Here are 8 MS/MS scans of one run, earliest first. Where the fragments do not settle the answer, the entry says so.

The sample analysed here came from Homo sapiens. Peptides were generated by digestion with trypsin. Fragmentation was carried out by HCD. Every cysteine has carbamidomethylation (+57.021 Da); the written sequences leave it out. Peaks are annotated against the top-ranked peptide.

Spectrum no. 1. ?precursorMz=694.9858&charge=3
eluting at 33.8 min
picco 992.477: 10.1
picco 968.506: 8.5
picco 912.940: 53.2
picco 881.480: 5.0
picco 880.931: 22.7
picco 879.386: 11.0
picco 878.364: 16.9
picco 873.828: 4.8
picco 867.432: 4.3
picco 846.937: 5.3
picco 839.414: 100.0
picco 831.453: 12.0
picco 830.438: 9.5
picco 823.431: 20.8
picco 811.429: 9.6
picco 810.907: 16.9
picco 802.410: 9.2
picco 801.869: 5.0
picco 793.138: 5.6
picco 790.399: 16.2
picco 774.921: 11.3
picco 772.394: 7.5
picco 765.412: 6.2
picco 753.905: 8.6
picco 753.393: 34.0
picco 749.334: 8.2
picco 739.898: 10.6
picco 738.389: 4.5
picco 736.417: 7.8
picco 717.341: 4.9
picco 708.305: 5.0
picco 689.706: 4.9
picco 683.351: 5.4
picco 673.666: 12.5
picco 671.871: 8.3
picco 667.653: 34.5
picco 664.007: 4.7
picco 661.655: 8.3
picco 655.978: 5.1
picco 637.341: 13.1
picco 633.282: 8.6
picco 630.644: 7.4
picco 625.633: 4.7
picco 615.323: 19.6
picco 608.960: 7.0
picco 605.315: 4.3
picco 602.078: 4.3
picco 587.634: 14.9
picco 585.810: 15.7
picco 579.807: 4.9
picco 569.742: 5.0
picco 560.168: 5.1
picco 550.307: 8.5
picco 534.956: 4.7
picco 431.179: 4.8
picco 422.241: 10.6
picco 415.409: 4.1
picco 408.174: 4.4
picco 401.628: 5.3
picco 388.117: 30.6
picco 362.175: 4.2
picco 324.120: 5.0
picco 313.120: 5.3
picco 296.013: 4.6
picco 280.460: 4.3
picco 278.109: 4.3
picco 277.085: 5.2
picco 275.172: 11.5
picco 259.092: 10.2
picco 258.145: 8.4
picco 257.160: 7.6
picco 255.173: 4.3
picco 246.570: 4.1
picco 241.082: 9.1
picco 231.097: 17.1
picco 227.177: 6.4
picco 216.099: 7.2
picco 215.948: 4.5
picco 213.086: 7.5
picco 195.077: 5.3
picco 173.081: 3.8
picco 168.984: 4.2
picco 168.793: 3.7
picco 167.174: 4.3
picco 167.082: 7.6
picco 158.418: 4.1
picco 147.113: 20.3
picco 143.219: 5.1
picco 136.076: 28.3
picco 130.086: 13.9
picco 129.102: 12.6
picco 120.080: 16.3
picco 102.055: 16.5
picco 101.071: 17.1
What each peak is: 147.113 = y1 +K; 275.172 = y2 +Q; 422.241 = y3 +F; 550.307 = y4 +Q; 637.341 = y5 +S; 823.431 = y7 +SV; 615.323 = y10++ +RSY; 671.871 = y11++ +I; 753.393 = y12++ +Y; 810.907 = y13++ +D; 839.414 = y14++ +G; 912.940 = y15++ +M(ox); 608.960 = y15+++; 259.092 = b2 +EE; 129.102 = y1-H2O; 130.086 = y1-NH3; 257.160 = y2-H2O; 258.145 = y2-NH3; 880.931 = y15-CH4SO++; 241.082 = b2-H2O; 388.117 = b3-H2O; 560.168 = b5-H2O; 102.055 = a1; 231.097 = a2; 216.099 = int. SQ; 277.085 = int. EM(ox); 101.071 = Imm-Q; 120.080 = Imm-F; 136.076 = Imm-Y
Putative peptide: EEM(ox)GDYIRSYSVSQFQK, very high
Mods: oxidation on M3
Monoisotopic mass: 2081.9364 Da
Explained intensity: 54%
Protein match: Coiled-coil domain-containing protein 93 (CCDC93, Q567U6)

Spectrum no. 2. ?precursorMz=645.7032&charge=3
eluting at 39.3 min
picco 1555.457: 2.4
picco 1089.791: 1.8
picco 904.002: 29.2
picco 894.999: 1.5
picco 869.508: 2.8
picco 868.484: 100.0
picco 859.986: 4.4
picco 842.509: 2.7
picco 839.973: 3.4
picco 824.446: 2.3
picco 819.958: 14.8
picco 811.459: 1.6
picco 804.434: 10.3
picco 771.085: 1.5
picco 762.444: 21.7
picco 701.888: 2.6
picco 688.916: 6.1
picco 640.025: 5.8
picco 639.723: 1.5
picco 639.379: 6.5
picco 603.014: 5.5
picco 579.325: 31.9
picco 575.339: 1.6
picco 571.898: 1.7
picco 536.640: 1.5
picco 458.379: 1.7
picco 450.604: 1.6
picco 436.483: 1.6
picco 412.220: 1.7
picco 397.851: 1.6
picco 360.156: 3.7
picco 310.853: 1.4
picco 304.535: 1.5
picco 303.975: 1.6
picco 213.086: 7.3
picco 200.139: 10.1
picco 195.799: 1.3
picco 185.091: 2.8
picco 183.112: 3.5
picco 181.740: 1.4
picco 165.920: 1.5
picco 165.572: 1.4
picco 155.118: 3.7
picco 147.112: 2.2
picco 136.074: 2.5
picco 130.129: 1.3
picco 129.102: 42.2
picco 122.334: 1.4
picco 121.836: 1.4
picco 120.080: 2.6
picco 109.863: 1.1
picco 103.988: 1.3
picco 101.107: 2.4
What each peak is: 147.112 = y1 +K; 639.379 = y10++; 688.916 = y11++ +V; 762.444 = y12++ +F; 819.958 = y13++ +D; 868.484 = y14++ +P; 579.325 = y14+++; 904.002 = y15++ +A; 200.139 = b2 +KA; 412.220 = b4 +PD; 894.999 = b15++; 129.102 = y1-H2O; 183.112 = b2-NH3; 101.107 = a1; 640.025 = prec-NH3+++; 185.091 = int. PD-CO; 213.086 = int. PD; 360.156 = int. PDF; 120.080 = Imm-F; 136.074 = Imm-Y
Putative peptide: KAPDFVFYAPRLRINK, high
Mods: none
Monoisotopic mass: 1934.0890 Da
Explained intensity: 80%

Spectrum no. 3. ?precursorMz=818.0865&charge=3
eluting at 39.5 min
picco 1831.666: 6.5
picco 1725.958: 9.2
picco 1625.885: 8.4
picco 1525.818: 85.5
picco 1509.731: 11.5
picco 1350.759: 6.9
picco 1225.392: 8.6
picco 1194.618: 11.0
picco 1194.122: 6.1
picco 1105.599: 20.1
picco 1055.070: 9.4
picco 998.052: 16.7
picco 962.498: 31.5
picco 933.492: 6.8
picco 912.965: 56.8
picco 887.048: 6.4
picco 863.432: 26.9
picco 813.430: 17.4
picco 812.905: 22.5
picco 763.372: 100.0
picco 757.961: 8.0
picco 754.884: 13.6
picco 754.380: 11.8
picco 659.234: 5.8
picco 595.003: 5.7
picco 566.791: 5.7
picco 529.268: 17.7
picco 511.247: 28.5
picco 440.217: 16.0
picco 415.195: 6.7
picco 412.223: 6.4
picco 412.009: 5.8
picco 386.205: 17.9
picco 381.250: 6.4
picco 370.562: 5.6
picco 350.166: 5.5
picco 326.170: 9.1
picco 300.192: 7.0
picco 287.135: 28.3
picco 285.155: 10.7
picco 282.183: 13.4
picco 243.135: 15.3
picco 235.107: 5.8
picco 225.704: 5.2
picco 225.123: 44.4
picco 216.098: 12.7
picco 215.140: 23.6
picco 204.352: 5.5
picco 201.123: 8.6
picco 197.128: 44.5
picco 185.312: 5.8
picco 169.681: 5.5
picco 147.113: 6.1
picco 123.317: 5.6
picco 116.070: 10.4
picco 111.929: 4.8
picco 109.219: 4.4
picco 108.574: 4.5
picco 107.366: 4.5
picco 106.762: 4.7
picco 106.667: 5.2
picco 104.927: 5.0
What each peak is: 147.113 = y1 +K; 763.372 = y13++; 812.905 = y14++ +V; 863.432 = y15++ +T; 912.965 = y16++ +V; 962.498 = y17++ +V; 243.135 = b2 +(ac)-TV; 529.268 = b5 +TNA; 225.123 = b2-H2O; 326.170 = b3-H2O; 440.217 = b4-H2O; 511.247 = b5-H2O; 116.070 = a1; 215.140 = a2; 197.128 = int. VP; 201.123 = int. VT; 216.098 = int. TN; 235.107 = int. AY; 282.183 = int. VVT-H2O; 285.155 = int. NAV; 287.135 = int. TNA; 300.192 = int. VVT; 386.205 = int. VTNA
Putative peptide: (ac)-TVTNAVVTVPAYFNDSQRQATK, high
Mods: acetylation on the N-terminus
Monoisotopic mass: 2451.2394 Da
Explained intensity: 60%
Protein match: Heat shock cognate 71 kDa protein (HSPA8, P11142)

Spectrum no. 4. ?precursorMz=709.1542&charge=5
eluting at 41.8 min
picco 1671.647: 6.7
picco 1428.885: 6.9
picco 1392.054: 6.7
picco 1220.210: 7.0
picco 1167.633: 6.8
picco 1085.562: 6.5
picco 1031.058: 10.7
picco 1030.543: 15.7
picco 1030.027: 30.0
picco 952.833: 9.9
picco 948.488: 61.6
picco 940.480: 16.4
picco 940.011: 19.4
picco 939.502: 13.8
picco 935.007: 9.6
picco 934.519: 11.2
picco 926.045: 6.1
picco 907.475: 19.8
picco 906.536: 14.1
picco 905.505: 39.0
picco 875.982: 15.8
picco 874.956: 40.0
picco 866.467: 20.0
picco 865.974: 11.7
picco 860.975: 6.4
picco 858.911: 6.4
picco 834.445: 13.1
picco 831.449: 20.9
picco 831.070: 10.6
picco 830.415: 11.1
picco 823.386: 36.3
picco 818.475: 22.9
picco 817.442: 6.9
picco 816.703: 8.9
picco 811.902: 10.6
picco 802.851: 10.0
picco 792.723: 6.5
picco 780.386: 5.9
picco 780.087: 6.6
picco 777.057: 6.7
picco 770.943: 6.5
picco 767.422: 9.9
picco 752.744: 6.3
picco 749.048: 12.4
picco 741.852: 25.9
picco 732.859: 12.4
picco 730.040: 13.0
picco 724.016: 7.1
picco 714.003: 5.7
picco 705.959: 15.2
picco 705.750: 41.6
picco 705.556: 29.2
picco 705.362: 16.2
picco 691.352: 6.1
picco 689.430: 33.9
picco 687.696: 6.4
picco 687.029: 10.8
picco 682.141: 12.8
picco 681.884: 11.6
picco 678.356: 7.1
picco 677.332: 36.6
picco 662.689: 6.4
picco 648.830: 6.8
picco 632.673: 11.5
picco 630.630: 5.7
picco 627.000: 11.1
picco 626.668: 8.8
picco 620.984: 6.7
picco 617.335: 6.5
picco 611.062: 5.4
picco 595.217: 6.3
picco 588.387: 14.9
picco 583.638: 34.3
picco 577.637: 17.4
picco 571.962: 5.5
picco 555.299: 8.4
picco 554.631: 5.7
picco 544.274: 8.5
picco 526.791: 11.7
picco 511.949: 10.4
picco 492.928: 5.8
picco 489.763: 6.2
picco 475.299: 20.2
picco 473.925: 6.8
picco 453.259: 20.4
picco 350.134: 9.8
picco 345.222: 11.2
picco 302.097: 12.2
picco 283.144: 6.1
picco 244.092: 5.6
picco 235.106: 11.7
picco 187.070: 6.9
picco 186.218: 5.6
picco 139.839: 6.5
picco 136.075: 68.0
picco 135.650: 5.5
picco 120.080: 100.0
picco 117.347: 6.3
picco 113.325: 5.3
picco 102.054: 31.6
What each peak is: 475.299 = y4; 588.387 = y5 +L; 689.430 = y6 +T; 345.222 = y6++; 818.475 = y7 +E; 905.505 = y8 +S; 453.259 = y8++; 526.791 = y9++ +F; 648.830 = y11++ +ED; 677.332 = y12++ +G; 741.852 = y13++ +E; 823.386 = y14++ +Y; 767.422 = b13++; 511.949 = b13+++; 732.859 = y13-H2O++; 940.480 = b16-NH3++; 705.556 = prec-H2O^5; 705.750 = prec-NH3^5; 302.097 = int. GED; 350.134 = int. YEG; 102.054 = Imm-E; 120.080 = Imm-F; 136.075 = Imm-Y
Putative peptide: (carb)-RALSSQHQARIEIESFYEGEDFSETLTRAK, high
Mods: carbamylation on the N-terminus
Monoisotopic mass: 3540.7233 Da
Explained intensity: 42%
Protein match: Endoplasmic reticulum chaperone BiP (HSPA5, P11021)

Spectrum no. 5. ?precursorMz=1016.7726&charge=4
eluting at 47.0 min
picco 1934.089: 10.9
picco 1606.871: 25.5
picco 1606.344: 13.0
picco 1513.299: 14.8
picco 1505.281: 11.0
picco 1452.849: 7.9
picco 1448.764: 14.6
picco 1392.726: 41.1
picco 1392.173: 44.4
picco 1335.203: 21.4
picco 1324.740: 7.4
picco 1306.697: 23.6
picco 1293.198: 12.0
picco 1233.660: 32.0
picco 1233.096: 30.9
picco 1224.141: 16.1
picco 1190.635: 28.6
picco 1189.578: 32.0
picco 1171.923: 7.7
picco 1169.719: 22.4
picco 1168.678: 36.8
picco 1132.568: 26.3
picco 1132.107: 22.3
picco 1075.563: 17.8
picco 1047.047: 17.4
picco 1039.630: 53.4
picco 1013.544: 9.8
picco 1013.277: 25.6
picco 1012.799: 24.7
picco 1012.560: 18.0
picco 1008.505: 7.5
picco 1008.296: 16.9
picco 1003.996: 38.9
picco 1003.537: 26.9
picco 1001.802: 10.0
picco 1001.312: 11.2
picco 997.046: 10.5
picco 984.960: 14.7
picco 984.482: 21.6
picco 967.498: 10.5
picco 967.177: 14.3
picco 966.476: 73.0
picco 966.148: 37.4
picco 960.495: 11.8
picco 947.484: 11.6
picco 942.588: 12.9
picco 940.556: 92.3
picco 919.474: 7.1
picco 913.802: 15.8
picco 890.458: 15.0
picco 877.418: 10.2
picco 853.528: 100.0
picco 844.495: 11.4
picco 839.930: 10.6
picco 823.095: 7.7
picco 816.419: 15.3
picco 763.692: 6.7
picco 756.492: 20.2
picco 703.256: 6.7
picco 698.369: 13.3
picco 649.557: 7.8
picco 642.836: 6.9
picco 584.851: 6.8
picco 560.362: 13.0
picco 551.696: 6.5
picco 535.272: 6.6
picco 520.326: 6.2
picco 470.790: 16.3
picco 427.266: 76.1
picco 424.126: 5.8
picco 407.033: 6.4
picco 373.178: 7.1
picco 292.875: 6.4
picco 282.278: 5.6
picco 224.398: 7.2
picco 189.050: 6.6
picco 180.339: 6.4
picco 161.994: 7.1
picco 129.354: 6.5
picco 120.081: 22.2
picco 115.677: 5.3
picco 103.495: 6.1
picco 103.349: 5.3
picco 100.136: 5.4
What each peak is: 560.362 = y5; 853.528 = y8 +PPV; 427.266 = y8++; 940.556 = y9 +S; 470.790 = y9++; 1039.630 = y10 +V; 520.326 = y10++; 1168.678 = y11 +E; 1306.697 = y26++; 1335.203 = y27++ +G; 890.458 = y27+++; 1513.299 = y30++ +VTR; 1189.578 = b23++; 1233.096 = b24++ +S; 1392.173 = b27++ +FGN; 966.148 = b28+++ +L; 120.081 = b2-NH3++; 966.476 = b28+++ 13C
Putative peptide: RVM(ox)GPDFGYVTRGPQTGGISGLDSFGNLEVSPPVTVRGK, high
Mods: oxidation on M3
Monoisotopic mass: 4063.0585 Da
Explained intensity: 45%
Protein match: Protein-arginine deiminase type-4 (PADI4, Q9UM07)

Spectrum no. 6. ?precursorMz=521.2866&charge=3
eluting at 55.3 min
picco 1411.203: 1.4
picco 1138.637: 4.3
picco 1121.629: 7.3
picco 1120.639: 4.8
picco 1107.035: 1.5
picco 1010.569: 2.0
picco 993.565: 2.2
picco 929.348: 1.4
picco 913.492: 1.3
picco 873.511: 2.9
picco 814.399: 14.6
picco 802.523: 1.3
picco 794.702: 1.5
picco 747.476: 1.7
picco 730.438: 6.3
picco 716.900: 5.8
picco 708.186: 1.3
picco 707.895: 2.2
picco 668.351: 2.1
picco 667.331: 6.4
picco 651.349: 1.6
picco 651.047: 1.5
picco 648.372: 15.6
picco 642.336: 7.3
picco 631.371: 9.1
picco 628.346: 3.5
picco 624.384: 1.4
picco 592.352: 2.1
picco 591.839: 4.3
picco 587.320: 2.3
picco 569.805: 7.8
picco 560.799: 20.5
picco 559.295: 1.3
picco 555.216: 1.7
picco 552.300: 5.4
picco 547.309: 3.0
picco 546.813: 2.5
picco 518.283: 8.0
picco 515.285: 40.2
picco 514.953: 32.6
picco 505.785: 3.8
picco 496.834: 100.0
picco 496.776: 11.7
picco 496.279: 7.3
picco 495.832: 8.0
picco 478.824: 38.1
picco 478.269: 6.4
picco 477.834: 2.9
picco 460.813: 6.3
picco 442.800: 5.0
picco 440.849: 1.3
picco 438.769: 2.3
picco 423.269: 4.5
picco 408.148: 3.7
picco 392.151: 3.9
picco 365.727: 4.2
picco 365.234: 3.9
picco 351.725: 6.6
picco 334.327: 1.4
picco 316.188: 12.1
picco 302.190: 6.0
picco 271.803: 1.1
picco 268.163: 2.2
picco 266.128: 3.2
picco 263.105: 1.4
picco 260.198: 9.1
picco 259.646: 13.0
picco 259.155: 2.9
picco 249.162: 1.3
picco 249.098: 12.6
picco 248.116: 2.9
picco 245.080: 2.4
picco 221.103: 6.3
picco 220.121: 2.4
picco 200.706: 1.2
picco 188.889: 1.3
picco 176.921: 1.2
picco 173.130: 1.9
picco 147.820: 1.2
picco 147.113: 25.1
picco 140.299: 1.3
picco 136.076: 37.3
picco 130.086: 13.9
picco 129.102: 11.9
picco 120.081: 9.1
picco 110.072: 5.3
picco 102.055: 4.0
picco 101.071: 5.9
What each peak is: 147.113 = y1 +K; 260.198 = y2 +L; 552.300 = y4 +EY; 667.331 = y5 +D; 814.399 = y6 +F; 591.839 = y9++ +RLV; 648.372 = y10++ +L; 716.900 = y11++ +H; 478.269 = y11+++; 266.128 = b2 +QH; 268.163 = b4++ +LR; 747.476 = b6 +LV; 569.805 = b9++ +FDE; 129.102 = y1-H2O; 130.086 = y1-NH3; 707.895 = y11-H2O++; 248.116 = b2-H2O; 249.098 = b2-NH3; 518.283 = b4-NH3; 259.155 = b4-H2O++; 259.646 = b4-NH3++; 631.371 = b5-NH3; 316.188 = b5-NH3++; 730.438 = b6-NH3; 365.234 = b6-H2O++; 365.727 = b6-NH3++; 438.769 = b7-H2O++; 496.279 = b8-H2O++; 496.776 = b8-NH3++; 560.799 = b9-H2O++; 642.336 = b10-H2O++; 101.071 = a1; 514.953 = prec-H2O+++; 515.285 = prec-NH3+++; 245.080 = int. DE; 263.105 = int. FD; 102.055 = Imm-E; 110.072 = Imm-H; 120.081 = Imm-F; 136.076 = Imm-Y
Putative peptide: QHLRLVFDEYLK via the M+1 peak, high
Mods: none
Monoisotopic mass: 1559.8460 Da
Explained intensity: 60%
Protein match: Annexin A6 (ANXA6, P08133)

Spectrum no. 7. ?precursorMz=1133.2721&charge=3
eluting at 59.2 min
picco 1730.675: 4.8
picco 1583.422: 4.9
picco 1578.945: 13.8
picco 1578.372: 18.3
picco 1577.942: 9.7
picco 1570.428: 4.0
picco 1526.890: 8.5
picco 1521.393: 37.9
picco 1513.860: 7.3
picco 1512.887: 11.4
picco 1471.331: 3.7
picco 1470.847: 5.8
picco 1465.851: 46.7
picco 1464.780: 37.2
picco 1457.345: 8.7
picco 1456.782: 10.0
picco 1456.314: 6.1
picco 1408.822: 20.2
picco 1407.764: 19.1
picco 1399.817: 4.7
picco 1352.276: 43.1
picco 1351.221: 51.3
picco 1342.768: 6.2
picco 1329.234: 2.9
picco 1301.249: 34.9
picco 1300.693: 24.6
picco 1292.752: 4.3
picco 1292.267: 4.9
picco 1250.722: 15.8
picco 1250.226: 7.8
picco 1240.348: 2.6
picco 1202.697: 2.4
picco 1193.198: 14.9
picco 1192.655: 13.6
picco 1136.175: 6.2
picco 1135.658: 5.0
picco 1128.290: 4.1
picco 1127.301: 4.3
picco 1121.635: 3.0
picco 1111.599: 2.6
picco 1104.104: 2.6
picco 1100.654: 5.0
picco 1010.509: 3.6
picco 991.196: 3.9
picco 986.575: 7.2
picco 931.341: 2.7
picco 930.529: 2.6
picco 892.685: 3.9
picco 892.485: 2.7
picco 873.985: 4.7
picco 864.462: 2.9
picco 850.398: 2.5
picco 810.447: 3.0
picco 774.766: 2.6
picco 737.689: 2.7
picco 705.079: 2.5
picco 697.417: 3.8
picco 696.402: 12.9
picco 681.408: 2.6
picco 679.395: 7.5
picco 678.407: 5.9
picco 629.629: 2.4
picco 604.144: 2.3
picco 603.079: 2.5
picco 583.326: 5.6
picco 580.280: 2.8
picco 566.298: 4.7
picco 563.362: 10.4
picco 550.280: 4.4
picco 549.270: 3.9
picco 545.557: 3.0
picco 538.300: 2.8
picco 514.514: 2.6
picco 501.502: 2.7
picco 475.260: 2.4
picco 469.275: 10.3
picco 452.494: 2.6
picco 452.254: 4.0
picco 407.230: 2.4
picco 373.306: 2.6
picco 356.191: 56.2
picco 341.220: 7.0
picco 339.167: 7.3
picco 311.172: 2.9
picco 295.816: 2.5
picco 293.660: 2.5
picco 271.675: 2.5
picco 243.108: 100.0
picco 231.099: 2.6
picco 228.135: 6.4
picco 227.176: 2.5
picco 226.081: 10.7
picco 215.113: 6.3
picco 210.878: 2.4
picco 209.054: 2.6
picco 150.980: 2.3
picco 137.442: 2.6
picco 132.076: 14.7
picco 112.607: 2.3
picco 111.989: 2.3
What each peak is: 563.362 = y4; 678.407 = y5 +D; 864.462 = y7 +AD; 1192.655 = y21++; 1300.693 = y23++ +TD; 1351.221 = y24++ +T; 1407.764 = y25++ +L; 1464.780 = y26++ +N; 243.108 = b2 +NQ; 356.191 = b3 +I; 469.275 = b4 +L; 583.326 = b5 +N; 696.402 = b6 +L; 226.081 = b2-NH3; 339.167 = b3-NH3; 452.254 = b4-NH3; 566.298 = b5-NH3; 215.113 = a2; 227.176 = int. IL; 228.135 = int. LN; 341.220 = int. ILN
Putative peptide: NQILNLTTDNANILLQIDNARLAADDFRLK via the M+1 peak, high
Mods: none
Monoisotopic mass: 3395.8161 Da
Explained intensity: 43%
Protein match: Keratin, type I cytoskeletal 10 (KRT10, P13645)

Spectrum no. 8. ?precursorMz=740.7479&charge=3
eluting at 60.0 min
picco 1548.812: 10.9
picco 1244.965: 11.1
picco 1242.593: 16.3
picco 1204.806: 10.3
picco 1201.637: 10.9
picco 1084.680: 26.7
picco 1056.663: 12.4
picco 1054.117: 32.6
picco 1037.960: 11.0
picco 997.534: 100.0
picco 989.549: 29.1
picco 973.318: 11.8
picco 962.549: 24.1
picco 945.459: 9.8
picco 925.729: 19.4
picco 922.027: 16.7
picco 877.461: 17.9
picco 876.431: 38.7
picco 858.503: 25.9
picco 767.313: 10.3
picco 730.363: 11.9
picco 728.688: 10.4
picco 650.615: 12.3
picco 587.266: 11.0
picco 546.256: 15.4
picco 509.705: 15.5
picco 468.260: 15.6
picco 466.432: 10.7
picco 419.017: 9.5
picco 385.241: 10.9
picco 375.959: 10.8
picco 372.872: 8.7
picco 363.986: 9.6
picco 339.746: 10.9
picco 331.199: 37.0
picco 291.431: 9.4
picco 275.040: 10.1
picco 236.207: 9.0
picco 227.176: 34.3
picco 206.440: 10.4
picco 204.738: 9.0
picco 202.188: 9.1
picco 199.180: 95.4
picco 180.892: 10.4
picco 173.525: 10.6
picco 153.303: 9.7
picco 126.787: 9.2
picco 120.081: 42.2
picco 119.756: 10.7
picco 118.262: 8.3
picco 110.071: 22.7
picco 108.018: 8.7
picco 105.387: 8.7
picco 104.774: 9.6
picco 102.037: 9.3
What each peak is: 331.199 = y3 +PSK; 468.260 = y4 +H; 876.431 = y7 +FNF; 997.534 = y17++; 227.176 = b2 +II; 199.180 = a2; 110.071 = Imm-H; 120.081 = Imm-F
Putative peptide: IIAFERAGLLFIFNFHPSK, low